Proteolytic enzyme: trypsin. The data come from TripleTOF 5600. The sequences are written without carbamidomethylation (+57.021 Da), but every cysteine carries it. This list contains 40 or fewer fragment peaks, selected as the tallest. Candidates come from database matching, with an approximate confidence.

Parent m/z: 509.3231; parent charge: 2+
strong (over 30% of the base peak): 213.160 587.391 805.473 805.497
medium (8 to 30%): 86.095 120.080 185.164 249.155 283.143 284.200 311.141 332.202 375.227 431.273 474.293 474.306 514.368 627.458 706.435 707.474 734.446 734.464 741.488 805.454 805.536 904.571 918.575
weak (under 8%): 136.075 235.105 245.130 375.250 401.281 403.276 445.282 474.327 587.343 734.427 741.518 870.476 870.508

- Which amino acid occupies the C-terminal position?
  The residue is arginine (R).

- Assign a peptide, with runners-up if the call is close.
  #1 VLAFLVLSR (prob. 0.99)

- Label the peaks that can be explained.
  imm. L/I = 86.095, imm. F = 120.080, a2 = 185.164, b2 = 213.160, y2-NH3 = 245.130, b3 = 284.200, b4 = 431.273, int. LAFL = 445.282, y4 = 474.306, y5 = 587.391, y6 = 734.464, y7 = 805.497, y8 = 918.575

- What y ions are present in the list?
  y4, y5, y6, y7 and y8.

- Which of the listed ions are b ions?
  b2, b3 and b4.